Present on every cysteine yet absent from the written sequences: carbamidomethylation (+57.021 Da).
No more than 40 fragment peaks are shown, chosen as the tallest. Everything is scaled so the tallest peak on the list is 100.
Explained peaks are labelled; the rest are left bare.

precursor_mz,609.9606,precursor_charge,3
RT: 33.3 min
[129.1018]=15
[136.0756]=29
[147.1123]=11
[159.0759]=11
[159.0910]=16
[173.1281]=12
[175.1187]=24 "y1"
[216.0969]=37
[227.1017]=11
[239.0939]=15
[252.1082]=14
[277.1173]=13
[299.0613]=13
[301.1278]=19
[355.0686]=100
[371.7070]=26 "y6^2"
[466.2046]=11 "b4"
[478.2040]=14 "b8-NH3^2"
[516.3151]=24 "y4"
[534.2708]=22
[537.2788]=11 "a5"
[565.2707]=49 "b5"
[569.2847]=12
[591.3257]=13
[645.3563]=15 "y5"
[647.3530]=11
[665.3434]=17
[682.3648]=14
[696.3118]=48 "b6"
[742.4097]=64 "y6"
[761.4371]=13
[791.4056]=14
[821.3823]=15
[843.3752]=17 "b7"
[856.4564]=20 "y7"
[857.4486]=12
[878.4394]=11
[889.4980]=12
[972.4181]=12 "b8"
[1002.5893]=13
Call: HVDNVMFENPEIVER
Est. probability: 99%
Modified residues: none
Chemical formula: C79H122N22O26S
Share of listed intensity explained: 40%
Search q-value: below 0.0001
Taxon: Nezara viridula
Order not shown by the fragments: H1-N4, I12-E14

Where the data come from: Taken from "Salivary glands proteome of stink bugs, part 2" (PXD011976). Organism(s): Nezara viridula. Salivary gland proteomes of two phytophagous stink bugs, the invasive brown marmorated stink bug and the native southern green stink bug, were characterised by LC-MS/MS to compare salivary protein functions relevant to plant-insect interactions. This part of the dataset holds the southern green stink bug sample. Conditions of this sample: material: salivary glands; sex and stage: mature female; extract: soluble protein extract, trypsin digest. Peptides were produced with trypsin as the protease. Measurements were performed with Q Exactive Plus as the instrument.